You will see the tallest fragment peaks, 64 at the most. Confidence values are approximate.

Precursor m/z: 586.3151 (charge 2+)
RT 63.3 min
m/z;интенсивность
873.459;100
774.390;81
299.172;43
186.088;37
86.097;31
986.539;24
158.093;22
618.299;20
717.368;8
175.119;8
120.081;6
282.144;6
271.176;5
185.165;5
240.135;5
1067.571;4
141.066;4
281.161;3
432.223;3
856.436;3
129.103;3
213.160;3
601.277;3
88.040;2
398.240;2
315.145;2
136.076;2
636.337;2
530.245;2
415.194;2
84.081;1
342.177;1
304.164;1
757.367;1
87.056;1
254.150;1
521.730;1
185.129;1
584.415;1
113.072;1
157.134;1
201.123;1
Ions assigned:
86.097 immonium L/I
87.056 a1
157.134 int. AI-CO
158.093 a2
175.119 y1
185.129 int. AI
185.165 int. IV-CO
186.088 b2
213.160 int. IV
271.176 a3
281.161 b3-H2O
282.144 b3-NH3
299.172 b3
304.164 y2
315.145 int. WQ
398.240 b4
415.194 y3-NH3
432.223 y3
601.277 y4-NH3
618.299 y4
717.368 y5
757.367 y6-NH3
774.390 y6
856.436 y7-NH3
873.459 y7
986.539 y8
Best hit: NAIVGVWQER (confident)
PTMs: none
Elemental formula: C52H82N16O15
Precursor mass error: +0.9 ppm
Intensity explained: 92%
Cleavages seen: 8 of 9
Observed mass: 1170.616 Da
Residues the ladder does not order: N1-A2

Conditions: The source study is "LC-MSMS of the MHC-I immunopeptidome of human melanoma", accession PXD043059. Species sampled: Homo sapiens. Recorded for this sample: extract: MHC class I immunoprecipitated peptides. Digestion enzyme: none used. Instrument: orbitrap.